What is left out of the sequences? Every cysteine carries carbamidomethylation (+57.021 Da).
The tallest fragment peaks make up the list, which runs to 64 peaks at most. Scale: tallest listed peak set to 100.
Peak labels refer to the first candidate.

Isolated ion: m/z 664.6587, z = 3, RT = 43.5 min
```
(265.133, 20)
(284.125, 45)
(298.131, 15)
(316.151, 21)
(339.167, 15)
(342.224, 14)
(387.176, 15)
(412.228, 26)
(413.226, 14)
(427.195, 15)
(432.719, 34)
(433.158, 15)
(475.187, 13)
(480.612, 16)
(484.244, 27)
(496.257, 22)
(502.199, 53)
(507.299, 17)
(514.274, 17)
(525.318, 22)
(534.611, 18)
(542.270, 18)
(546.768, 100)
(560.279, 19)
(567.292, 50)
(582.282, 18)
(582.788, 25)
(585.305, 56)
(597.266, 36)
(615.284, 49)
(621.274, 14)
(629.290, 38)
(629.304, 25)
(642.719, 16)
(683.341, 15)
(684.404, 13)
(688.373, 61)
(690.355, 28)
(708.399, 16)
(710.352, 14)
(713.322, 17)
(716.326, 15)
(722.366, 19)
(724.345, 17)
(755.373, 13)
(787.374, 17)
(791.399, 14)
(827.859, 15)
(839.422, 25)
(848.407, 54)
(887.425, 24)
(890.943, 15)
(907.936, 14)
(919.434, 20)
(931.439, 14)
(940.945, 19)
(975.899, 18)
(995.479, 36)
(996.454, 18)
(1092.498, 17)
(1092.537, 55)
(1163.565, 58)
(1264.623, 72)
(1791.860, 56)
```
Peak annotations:
546.768	y9^2
1264.623	y11
688.373	y6
1163.565	y10
1791.860	y16
585.305	int(PAMLTA)
1092.537	y9
848.407	y7
615.284	b6
284.125	int(DPA)
995.479	y8
597.266	b6-H2O
484.244	b5
412.228	y4
582.788	y10^2 13C
887.425	y16-H2O^2
525.318	y5
316.151	b3
582.282	y10^2
514.274	int(PAMLT)
413.226	int(PAML)
931.439	y17-NH3^2
710.352	b7-H2O
Potential peptides: {"LSDPAMLTAPFCYLAGHK": "high"}
Modifications: only the fixed ones | Calculated mass: 1990.9645 Da | Mass error: -5.1 ppm | Share of listed intensity explained: 53% | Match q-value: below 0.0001 | From protein: DUF4159 domain-containing protein (CCNA_02916, A0A0H3CBS4) | Residues: 82-99 | Precursor neutral mass: 1990.954 Da

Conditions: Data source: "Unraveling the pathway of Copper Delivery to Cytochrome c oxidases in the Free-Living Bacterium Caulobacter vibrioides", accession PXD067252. The biological source of the sample is Caulobacter vibrioides NA1000. Digestion was done with trypsin. The data come from timsTOF Pro.